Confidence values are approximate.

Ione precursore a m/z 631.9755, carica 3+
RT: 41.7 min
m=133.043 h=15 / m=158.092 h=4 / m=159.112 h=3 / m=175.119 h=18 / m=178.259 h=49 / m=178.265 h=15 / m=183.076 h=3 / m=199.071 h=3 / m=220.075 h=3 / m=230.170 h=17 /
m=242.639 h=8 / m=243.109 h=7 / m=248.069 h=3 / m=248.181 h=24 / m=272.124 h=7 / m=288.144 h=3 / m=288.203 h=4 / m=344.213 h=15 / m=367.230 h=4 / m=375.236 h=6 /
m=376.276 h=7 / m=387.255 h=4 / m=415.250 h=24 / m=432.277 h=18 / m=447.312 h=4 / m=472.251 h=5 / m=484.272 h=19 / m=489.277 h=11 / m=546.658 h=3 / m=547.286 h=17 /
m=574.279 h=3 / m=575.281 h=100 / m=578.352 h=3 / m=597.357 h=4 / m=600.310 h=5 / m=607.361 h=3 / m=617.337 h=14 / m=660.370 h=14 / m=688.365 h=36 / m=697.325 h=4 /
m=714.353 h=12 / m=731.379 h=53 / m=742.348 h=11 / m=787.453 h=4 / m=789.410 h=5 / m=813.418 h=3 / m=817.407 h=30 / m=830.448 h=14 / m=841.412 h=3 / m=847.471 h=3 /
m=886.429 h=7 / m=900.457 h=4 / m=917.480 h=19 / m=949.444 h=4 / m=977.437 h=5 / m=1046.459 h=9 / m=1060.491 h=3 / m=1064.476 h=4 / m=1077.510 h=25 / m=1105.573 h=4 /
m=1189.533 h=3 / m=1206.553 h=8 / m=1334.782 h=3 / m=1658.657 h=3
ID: (tmt)-NAC(cam)IEC(cam)SVNQNSIR - 99%
PTMs: a TMT 6/10/11-plex tag on the N-terminus, carbamidomethylation on C3 and carbamidomethylation on C6; Chemical formula: C72[13C]4H129N24[15N]O27S2; Calculated monoisotopic mass: 1892.9036 Da; Matched intensity: 70%; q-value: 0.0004; Protein: Ataxin-10 (Atxn10, A0A9J7F631); Residues: 90-103; Protein's organism: Cricetulus griseus; Order not fixed by the main ion series: none
Labelled peaks:
175.12,y1
288.20,y2
375.24,y3
489.28,y4
617.34,y5
731.38,y6
830.45,y7
917.48,y8
1077.51,y9
1206.55,y10
344.21,b1
415.25,b2
575.28,b3
688.37,b4
817.41,b5
977.44,b6
1064.48,b7
158.09,y1-NH3
472.25,y4-NH3
600.31,y5-NH3
714.35,y6-NH3
813.42,y7-NH3
900.46,y8-NH3
1060.49,y9-NH3
1189.53,y10-NH3
1046.46,b7-H2O
387.26,a2
547.29,a3
660.37,a4
789.41,a5
949.44,a6
220.08,int(C(cam)S-CO)
243.11,int(NQ)
248.07,int(C(cam)S)
133.04,Imm-C(cam)
230.17,whole tag

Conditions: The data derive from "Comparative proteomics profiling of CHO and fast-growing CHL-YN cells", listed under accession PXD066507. Sample: Cricetulus griseus. Experimental condition: tmt channels: CHO-K1-IgG cells, CHL-YN-IgG cells, lung tissue (triplicates); fraction: 23. Protein cleavage by trypsin. Data were collected with HCD fragmentation on Orbitrap Fusion Lumos.